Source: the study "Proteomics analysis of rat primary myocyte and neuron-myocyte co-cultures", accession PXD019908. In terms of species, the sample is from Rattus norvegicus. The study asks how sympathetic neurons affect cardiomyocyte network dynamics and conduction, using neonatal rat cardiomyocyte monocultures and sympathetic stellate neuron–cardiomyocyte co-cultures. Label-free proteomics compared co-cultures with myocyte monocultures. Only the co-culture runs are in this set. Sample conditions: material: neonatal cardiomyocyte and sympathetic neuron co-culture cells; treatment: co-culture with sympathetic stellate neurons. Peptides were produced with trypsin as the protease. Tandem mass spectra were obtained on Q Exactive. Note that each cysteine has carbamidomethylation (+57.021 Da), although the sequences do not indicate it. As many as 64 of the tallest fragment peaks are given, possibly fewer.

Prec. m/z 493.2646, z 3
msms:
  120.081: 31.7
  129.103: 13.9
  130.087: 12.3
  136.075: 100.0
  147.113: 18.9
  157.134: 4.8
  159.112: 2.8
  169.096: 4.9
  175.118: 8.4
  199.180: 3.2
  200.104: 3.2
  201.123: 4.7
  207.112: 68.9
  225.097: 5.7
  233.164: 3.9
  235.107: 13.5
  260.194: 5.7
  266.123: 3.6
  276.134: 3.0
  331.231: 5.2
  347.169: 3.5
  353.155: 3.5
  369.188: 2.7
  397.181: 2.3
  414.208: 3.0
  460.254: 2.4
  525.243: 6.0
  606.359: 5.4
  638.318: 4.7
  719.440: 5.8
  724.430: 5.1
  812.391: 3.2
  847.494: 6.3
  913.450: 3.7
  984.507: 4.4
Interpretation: AYATSHQIFQAIK
Probability correct: 99%
Other possibilities: none
Modifications: none; Precursor error: -0.4 ppm; Share of listed intensity explained: 83%; Cleavages seen: 7 of 12; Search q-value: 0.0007
Peak annotations:
- imm. Y, 136.075
- a2, 207.112
- imm. F, 120.081
- y1, 147.113
- y1-18, 129.103
- b2, 235.107
- y1-17, 130.087
- y7, 847.494
- y6, 719.440
- SH internal, 225.097
- y2, 260.194
- y5, 606.359
- y3, 331.231
- HQ internal, 266.123
- FQA internal, 347.169
- SHQ internal, 353.155
- QA internal, 200.104
- FQ internal, 276.134
- IFQA internal, 460.254
- ATSH internal, 397.181